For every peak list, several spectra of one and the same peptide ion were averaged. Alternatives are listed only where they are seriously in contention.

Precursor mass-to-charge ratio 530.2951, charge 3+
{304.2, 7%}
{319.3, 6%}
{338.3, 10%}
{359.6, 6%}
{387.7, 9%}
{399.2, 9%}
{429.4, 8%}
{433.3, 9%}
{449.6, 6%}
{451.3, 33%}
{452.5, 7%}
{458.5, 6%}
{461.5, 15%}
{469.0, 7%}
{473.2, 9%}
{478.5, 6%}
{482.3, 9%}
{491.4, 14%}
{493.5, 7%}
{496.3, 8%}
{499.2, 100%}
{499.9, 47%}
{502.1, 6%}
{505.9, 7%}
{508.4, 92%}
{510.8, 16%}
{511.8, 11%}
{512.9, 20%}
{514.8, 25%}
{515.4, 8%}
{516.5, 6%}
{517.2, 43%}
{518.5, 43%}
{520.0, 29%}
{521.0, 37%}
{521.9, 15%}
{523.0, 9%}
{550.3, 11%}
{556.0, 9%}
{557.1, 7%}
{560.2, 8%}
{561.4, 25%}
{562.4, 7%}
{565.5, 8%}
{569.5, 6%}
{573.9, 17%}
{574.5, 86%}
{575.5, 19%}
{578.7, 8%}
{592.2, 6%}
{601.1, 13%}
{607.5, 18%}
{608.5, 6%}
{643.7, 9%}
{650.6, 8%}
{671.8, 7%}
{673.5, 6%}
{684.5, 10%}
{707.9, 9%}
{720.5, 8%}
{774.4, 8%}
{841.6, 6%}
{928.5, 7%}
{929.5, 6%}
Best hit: [iTRAQ8plex]-VIGVGGGGNNAVN[Deamidated]R (0.35); [iTRAQ8plex]-VIGVGGGGNN[Deamidated]AVNR (0.15); [iTRAQ8plex]-VIGVGGGGN[Deamidated]NAVNR (0.10)
Identified fragments for the leading candidate: 499.2 b(9)-H2O^2 or b(2)-H2O | 508.4 y(11)^2 or b(9)^2 | 517.2 b(2) | 451.3 b(8)^2 | 601.1 b(11)^2 | 707.9 b(13)^2 | 565.5 b(10)^2 | 650.6 b(12)^2 | 458.5 y(10)^2 | 673.5 b(4)

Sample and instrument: Organism(s): Arabidopsis thaliana. Fragmented using CID. MS2 resolution: low (0.5 m/z tolerance).